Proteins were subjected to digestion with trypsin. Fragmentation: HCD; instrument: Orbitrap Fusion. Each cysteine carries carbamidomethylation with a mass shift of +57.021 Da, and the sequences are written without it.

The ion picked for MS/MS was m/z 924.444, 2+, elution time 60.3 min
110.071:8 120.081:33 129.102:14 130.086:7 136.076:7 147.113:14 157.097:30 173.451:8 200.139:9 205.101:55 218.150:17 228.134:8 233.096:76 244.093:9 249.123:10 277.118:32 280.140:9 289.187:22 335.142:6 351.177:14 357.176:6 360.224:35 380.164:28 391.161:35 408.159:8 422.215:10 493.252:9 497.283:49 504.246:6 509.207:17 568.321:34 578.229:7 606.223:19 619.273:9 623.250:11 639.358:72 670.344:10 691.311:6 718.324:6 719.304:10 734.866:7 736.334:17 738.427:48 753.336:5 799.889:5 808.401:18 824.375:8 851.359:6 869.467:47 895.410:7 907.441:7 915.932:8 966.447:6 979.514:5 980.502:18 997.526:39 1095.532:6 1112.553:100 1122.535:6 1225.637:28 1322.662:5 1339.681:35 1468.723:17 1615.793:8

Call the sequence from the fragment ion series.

With a charge of 2+, the precursor at m/z 924.444 amounts to 1846.873 Da as a neutral molecule.

Start at 19.018 (water plus a proton) and follow the y series from the C-terminus:
y1 147.113: +128.095 = K
y2 218.150: +71.037 = A
y3 289.187: +71.037 = A
y4 360.224: +71.037 = A
y5 497.283: +137.059 = H
y6 568.321: +71.038 = A
y7 639.358: +71.037 = A
y8 738.427: +99.069 = V
y9 869.467: +131.040 = M
y10 997.526: +128.059 = Q
y11 1112.553: +115.027 = D
y12 1225.637: +113.084 = L/I
y13 1339.681: +114.044 = N
y14 1468.723: +129.042 = E
y15 1615.793: +147.070 = F
What remains between the final y ion and the whole peptide (MH+)? 232.09 = a gap that may be M + T (this step gives no order)

b ladder (N-terminus first), start = proton (1.007):
b2 233.096: +232.089 = a gap that may be M + T (this step gives no order)
b3 380.164: +147.068 = F
b4 509.207: +129.043 = E
b5 623.250: +114.043 = N
b6 736.334: +113.084 = L/I
b7 851.359: +115.025 = D

From these steps alone: (232.089 Da)FENLDQMVAAHAAAK. Each L may be isoleucine.

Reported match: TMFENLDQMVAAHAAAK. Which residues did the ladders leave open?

- TM: calculated 232.088, observed 232.089
The whole peptide comes to 1846.871 Da, against 1846.873 measured.

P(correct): 99%
Labelled peaks: y11 (1112.55); b2 (233.10); y7 (639.36); a2 (205.10); y5 (497.28); y8 (738.43); y9 (869.47); y10 (997.53); y4 (360.22); internal FEN (391.16); y13 (1339.68); y6 (568.32); F immonium (120.08); internal FE (277.12); y12 (1225.64); b3 (380.16); y3 (289.19); b5-NH3 (606.22); y10-NH3 (980.50); y15^2 (808.40); b6 (736.33); y2 (218.15); y14 (1468.72); b4 (509.21); y1 (147.11); y1-H2O (129.10); internal AAHA (351.18); b5 (623.25); y13^2 (670.34); internal FE-CO (249.12); b6-NH3 (719.30); y2-H2O (200.14); internal EN (244.09); internal AAH (280.14); internal NL (228.13); y15 (1615.79); H immonium (110.07); p-NH3^2 (915.93); internal MFE (408.16); y14^2 (734.87); y1-NH3 (130.09); b6-H2O (718.32); internal FENL (504.25); b7 (851.36); y11-NH3 (1095.53); internal ENL (357.18); y13-NH3 (1322.66); y15-NH3^2 (799.89)